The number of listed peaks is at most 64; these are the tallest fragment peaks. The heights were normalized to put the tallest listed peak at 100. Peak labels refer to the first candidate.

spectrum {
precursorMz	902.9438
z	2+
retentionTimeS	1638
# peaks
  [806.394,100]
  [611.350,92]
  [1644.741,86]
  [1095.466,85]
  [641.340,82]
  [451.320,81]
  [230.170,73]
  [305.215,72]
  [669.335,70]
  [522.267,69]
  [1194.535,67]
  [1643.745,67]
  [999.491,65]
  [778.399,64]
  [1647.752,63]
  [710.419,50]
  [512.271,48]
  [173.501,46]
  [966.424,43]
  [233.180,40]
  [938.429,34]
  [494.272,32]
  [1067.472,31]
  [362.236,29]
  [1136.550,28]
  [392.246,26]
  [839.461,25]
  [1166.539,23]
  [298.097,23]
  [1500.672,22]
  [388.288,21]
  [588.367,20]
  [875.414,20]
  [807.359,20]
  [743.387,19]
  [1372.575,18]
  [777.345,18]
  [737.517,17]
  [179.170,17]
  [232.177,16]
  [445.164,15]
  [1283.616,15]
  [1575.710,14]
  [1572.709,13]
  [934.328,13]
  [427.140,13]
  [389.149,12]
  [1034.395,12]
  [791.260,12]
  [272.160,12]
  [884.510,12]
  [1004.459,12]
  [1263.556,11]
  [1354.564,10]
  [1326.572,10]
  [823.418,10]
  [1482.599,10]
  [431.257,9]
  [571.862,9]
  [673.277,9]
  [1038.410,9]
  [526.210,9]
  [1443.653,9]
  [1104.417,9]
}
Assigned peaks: 451.320 y1 +K[TMTpro], 611.350 y2 +C[Carbamidomethyl], 710.419 y3 +V, 839.461 y4 +E, 999.491 y5 +C[Carbamidomethyl], 1136.550 y6 +H, 1283.616 y7 +F, 1443.653 y8 +C[Carbamidomethyl], 362.236 b1 +[TMTpro]-G, 522.267 b2 +C[Carbamidomethyl], 669.335 b3 +F, 806.394 b4 +H, 966.424 b5 +C[Carbamidomethyl], 1095.466 b6 +E, 1194.535 b7 +V, 1354.564 b8 +C[Carbamidomethyl], 494.272 a2, 641.340 a3, 778.399 a4, 938.429 a5, 1067.472 a6, 1166.539 a7, 1326.572 a8, 298.097 internal HC[Carbamidomethyl], 389.149 internal C[Carbamidomethyl]EV, 427.140 internal HC[Carbamidomethyl]E, 445.164 internal C[Carbamidomethyl]FH, 526.210 internal HC[Carbamidomethyl]EV, 305.215 whole tag
Sequence: [TMTpro]-GC[Carbamidomethyl]FHC[Carbamidomethyl]EVC[Carbamidomethyl]K[TMTpro]
Estimated probability: 99%
Close rivals: none found
PTMs: a TMTpro tag on the N-terminus, carbamidomethylation on C2, carbamidomethylation on C5, carbamidomethylation on C8 and a TMTpro tag on K9; Calculated mass: 1803.8716 Da; Mass error: +0.8 ppm; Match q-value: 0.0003; Species: Rattus norvegicus

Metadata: The sample material stems from Rattus norvegicus. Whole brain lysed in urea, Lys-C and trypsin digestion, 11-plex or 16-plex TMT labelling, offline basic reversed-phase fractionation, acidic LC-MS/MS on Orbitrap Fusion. Protein digestion was performed with trypsin. Acquired on Orbitrap Fusion with HCD.